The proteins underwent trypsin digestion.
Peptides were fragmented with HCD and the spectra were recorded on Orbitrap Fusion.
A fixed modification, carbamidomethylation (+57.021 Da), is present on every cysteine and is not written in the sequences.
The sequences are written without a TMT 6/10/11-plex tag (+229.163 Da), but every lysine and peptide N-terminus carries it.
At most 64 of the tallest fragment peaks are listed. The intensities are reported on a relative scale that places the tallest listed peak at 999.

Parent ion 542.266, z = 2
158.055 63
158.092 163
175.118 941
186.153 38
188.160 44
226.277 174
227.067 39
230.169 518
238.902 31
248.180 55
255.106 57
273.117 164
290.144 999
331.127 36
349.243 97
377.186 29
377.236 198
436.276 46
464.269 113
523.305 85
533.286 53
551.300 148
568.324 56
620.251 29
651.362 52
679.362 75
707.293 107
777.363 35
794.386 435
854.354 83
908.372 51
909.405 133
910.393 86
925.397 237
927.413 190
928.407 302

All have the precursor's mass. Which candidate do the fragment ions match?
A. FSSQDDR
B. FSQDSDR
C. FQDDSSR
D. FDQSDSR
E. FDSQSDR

Best fit: A

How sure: 0.99
Fragment annotation: y1-NH3 (158.09) | y1 (175.12) | tag ion (230.17) | y2-NH3 (273.12) | y2 (290.14) | a1 (349.24) | b1 (377.24) | a2 (436.28) | b2 (464.27) | a3 (523.31) | b3-H2O (533.29) | b3 (551.30) | a4 (651.36) | b4 (679.36) | y6 (707.29) | b5-NH3 (777.36) | b5 (794.39) | b6 (909.41)